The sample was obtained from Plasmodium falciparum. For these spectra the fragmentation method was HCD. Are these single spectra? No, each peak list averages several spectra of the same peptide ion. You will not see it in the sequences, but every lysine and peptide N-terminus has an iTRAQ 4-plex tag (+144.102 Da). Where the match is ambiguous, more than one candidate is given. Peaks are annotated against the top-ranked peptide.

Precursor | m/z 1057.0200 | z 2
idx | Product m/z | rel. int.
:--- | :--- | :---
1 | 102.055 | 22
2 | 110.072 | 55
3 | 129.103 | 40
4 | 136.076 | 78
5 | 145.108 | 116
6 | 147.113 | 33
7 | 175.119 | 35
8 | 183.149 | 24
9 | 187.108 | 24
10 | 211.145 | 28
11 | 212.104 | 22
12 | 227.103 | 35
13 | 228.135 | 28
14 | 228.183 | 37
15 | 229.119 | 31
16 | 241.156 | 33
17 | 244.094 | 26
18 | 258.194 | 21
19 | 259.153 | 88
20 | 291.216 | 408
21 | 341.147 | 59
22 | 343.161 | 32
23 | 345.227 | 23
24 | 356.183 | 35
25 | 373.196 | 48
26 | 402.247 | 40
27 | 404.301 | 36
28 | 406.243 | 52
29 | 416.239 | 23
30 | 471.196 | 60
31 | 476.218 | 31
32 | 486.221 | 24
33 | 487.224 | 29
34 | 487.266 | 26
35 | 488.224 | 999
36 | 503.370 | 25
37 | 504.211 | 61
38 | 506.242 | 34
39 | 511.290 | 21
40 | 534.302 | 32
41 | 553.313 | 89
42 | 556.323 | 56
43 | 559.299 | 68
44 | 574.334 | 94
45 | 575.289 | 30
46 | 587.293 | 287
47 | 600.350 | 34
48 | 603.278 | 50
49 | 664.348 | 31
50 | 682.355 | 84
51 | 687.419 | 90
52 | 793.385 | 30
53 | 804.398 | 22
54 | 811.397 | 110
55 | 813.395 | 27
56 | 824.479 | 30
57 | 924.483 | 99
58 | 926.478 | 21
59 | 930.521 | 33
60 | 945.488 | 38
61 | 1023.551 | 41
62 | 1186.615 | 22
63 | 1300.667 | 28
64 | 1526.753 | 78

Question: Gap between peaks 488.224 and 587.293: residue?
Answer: Observed difference: 99.069. Matching residue: valine (V). Residue mass: 99.068.

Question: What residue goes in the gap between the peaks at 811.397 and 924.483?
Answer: Here the gap is 113.086, a match for leucine or isoleucine (L/I) with its residue mass of 113.084.

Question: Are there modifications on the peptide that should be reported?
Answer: No modifications to list.

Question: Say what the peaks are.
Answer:
* 102.055 = immonium E
* 136.076 = immonium Y
* 145.108 = cleaved tag
* 227.103 = internal-PE
* 244.094 = internal-EN
* 259.153 = b1
* 291.216 = y1
* 341.147 = internal-PEN
* 373.196 = b2
* 406.243 = y2
* 471.196 = b3-NH3
* 488.224 = b3
* 504.211 = internal-PENY
* 553.313 = y3
* 559.299 = a4
* 587.293 = b4
* 603.278 = internal-PENYV
* 664.348 = y4-H2O
* 682.355 = y4
* 793.385 = y5-H2O
* 811.397 = y5
* 813.395 = b6
* 924.483 = y6
* 1023.551 = y7
* 1186.615 = y8
* 1300.667 = y9
* 1526.753 = y11

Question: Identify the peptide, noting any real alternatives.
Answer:
- NNDVPENYVIEEFDK (confidence 0.99)

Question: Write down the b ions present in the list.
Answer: b1, b2, b3, b4 and b6.

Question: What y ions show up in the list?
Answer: y1, y2, y3, y4, y5, y6, y7, y8, y9 and y11.

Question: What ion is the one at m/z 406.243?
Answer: Peak at m/z 406.243, assigned y2: the last 2 residues (DK), charge 1+.